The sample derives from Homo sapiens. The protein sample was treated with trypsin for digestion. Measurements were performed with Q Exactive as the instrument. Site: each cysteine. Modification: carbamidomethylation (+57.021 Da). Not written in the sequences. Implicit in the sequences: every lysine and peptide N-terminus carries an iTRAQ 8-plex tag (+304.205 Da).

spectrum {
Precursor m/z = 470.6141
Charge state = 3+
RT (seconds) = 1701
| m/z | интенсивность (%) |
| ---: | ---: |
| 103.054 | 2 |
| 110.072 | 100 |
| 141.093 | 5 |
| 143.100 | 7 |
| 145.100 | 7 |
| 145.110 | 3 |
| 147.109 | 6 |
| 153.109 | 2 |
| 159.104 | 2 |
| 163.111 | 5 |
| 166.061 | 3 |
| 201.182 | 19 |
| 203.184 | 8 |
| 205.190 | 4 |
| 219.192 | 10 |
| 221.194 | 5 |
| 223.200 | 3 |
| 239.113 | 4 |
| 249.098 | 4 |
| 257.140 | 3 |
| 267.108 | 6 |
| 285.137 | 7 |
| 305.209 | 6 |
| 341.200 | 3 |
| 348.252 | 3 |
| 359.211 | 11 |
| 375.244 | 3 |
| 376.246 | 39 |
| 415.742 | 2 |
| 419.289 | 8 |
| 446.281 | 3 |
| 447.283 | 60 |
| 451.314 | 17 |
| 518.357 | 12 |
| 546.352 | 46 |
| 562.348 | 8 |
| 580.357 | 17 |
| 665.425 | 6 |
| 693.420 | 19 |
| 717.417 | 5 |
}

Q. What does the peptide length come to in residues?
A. Its length is 7 residues.

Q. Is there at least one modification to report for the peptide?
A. No.

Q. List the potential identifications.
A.
  AAVFHEK - 99%

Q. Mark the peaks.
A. y_1 = 451.314; y_2 = 580.357; y_3 = 717.417; y_3(2+) = 359.211; b_1 = 376.246; b_2 = 447.283; b_3 = 546.352; b_4 = 693.420; b_5(2+) = 415.742; y_2-H2O = 562.348; a_1 = 348.252; a_2 = 419.289; a_3 = 518.357; a_4 = 665.425; internal HE-CO = 239.113; internal HE-H2O = 249.098; internal HE = 267.108; imm H = 110.072; intact tag = 305.209

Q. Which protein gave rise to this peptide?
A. Collagen alpha-2(VI) chain (COL6A2, P12110), residues 994 to 1000.

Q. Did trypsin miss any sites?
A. Zero missed sites.

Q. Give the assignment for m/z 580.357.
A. That's y_2 at m/z 580.357, in other words the last 2 residues (EK), charge 1+.